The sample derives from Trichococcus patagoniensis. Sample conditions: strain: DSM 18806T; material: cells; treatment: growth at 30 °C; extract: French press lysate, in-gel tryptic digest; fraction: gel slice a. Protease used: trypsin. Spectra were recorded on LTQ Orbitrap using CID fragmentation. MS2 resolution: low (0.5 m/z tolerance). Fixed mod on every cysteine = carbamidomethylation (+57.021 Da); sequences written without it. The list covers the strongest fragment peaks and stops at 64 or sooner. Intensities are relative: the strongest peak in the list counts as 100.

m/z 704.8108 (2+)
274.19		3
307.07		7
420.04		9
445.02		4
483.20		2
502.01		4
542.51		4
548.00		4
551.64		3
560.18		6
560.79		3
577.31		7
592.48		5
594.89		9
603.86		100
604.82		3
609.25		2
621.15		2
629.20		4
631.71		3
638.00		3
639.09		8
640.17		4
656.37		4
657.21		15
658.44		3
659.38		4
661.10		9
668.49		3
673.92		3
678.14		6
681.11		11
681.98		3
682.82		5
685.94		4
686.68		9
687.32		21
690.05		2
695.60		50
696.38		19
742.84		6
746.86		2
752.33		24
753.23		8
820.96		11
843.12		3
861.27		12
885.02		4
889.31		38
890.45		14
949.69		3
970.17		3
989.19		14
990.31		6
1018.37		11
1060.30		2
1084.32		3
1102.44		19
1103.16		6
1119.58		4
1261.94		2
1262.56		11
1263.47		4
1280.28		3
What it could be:
1. SDSTEHGFQLCK 0.99
Calculated monoisotopic mass: 1407.6089 Da; Intensity explained: 66%; Bond coverage: 10 of 11; From protein: Aldehyde-alcohol dehydrogenase (C8U37_1337, A0A2T5I843); Residues: 360-371; Taxon: Trichococcus patagoniensis; Residues whose order the peaks leave open: G7-F8
Labelled peaks:
603.86	y(10)++
695.60	prec-H2O++
889.31	y(7)
752.33	y(6)
1102.44	b(10)
657.21	b(6)
989.19	b(9)
890.45	y(7) 13C
861.27	b(8)
1262.56	b(11)
1018.37	y(8)
420.04	y(3)
594.89	y(10)-H2O++
661.10	y(11)++
753.23	y(6) 13C
639.09	b(6)-H2O
307.07	y(2)
560.18	y(9)++
990.31	b(9) 13C
1119.58	y(9)
629.20	a(6)
1263.47	b(11) 13C
1084.32	b(10)-H2O